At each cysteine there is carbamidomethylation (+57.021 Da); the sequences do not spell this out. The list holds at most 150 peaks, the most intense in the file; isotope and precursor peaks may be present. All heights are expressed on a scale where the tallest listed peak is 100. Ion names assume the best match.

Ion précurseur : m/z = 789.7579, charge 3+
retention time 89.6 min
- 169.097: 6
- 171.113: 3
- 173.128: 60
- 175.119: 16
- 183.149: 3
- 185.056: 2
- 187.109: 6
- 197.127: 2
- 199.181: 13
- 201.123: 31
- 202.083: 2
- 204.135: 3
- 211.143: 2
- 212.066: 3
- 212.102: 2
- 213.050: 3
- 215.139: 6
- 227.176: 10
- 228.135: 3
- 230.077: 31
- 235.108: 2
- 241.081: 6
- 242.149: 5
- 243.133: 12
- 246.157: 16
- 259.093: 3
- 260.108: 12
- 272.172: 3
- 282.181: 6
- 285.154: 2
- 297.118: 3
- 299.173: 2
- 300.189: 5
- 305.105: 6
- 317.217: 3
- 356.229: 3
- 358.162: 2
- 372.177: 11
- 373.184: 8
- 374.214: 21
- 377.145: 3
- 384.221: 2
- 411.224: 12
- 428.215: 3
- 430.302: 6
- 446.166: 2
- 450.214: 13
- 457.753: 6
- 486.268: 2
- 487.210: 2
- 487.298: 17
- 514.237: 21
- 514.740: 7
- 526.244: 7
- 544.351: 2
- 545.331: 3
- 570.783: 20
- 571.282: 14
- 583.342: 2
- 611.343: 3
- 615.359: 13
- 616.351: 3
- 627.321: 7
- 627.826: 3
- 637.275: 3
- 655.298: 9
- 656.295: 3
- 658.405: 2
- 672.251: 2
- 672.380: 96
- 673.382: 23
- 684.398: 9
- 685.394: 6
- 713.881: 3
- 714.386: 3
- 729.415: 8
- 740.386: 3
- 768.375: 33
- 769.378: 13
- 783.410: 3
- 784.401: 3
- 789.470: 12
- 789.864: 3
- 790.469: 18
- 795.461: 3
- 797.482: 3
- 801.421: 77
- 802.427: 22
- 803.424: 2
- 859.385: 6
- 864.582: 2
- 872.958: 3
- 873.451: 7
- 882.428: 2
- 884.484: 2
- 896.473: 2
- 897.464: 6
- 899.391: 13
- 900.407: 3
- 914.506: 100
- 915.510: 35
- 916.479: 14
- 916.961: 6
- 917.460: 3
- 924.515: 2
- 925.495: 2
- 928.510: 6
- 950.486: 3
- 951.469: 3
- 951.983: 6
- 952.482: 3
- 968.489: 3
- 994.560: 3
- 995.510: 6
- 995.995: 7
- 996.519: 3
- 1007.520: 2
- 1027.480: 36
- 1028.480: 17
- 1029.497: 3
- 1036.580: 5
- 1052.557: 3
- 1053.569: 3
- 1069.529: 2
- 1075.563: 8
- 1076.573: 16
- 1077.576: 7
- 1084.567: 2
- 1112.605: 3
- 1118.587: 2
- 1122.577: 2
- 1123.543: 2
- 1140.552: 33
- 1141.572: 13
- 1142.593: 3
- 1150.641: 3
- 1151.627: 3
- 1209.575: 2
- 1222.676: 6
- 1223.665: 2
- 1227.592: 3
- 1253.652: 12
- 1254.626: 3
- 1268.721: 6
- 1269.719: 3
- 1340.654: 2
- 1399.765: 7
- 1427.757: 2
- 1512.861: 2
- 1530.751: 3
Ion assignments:
int(PA)	169.097
a2	173.128
y1	175.119
int(VP)	197.127
int(LI-CO)	199.181
b2	201.123
int(LE-CO)	215.139
int(LI)	227.176
int(QL)	242.149
int(LE)	243.133
y2	246.157
int(MQ)	260.108
int(PAL)	282.181
int(GQI)	299.173
int(LED)	358.162
y3	374.214
int(PALE)	411.224
int(LEGQ)	428.215
y8 2+	457.753
y4	487.298
a6	583.342
b6	611.343
y5	615.359
int(PALEDE)	655.298
int(PALEDE) isotope	656.295
y6	672.380
y6 isotope	673.382
y7-H2O	783.410
y7-NH3	784.401
y7	801.421
y7 isotope	802.427
y7 2nd isotope	803.424
y8	914.506
y8 isotope	915.510
b9-H2O	950.486
b9	968.489
y19-NH3 2+	1075.563
b11-H2O	1209.575
b11	1227.592
y11	1268.721
y11 isotope	1269.719
y12	1399.765
y13	1512.861
Best match: TVPALEDELMQLILEGQIQAR (99%)
Mods: none; Calculated mass: 2366.2515 Da; Mass error: +0.1 ppm; Share of listed intensity explained: 51%; Bonds covered: 14 of 20; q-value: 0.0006; Source protein: PCI domain-containing protein (PSYICH_LOCUS722, A0A9P0CFV2); Protein positions: 385-405; Measured neutral mass: 2366.252 Da

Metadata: Taxonomy: Psylliodes chrysocephalus. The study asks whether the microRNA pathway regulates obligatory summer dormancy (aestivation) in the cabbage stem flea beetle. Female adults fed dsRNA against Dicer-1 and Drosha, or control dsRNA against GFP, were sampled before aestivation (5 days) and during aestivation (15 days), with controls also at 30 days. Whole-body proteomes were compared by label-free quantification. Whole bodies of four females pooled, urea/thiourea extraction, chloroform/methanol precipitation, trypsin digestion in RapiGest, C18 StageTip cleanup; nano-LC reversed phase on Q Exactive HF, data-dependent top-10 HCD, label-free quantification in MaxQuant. The sample: material: whole body, adult females (pool of 4). Enzyme: trypsin. How were the ions fragmented? By HCD.